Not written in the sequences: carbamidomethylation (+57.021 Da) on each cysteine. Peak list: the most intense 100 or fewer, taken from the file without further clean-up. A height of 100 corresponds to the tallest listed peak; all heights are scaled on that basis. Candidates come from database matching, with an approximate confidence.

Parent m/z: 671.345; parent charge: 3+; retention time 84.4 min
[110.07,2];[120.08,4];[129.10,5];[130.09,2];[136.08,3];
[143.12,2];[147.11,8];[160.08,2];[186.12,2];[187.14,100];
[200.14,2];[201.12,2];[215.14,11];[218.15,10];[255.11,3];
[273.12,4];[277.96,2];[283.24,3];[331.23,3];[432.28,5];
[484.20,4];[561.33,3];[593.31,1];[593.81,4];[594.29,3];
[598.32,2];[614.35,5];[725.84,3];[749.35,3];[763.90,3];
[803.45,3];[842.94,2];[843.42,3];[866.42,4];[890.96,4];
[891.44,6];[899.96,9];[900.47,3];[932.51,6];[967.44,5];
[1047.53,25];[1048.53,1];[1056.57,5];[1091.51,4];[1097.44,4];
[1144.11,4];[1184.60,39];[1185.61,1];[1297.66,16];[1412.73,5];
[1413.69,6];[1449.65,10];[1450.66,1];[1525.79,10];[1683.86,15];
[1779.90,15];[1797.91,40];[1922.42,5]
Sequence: TINGTLDLHDELEETLAK
Estimated confidence: high, 99%
Other candidates: -
Mods: none | Calculated mass: 2011.0110 Da | Share of listed intensity explained: 74% | Bond coverage: 14 of 17 | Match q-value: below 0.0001 | Species: Staphylococcus aureus | Observed mass: 2011.013 Da
Marked peaks: 187.14 a2, 1797.91 y16, 1184.60 y10, 1047.53 y9, 1297.66 y11, 1683.86 y15, 1779.90 y16-H2O, 215.14 b2, 218.15 y2, 1525.79 y13, 147.11 y1, 932.51 y8, 129.10 y1-H2O, 432.28 y4, 1412.73 y12, 273.12 NGT internal, 331.23 y3, 803.45 y7, 561.33 y5, 255.11 NGT-H2O internal, 201.12 y2-NH3, 200.14 y2-H2O, 130.09 y1-NH3, 110.07 imm(H), 1185.61 y10 isotope, 1048.53 y9 isotope

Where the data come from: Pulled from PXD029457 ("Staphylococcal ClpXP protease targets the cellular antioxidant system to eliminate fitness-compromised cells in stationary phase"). Organism(s): Staphylococcus aureus. The protein sample was treated with trypsin for digestion. MS instrument: Orbitrap Fusion Lumos.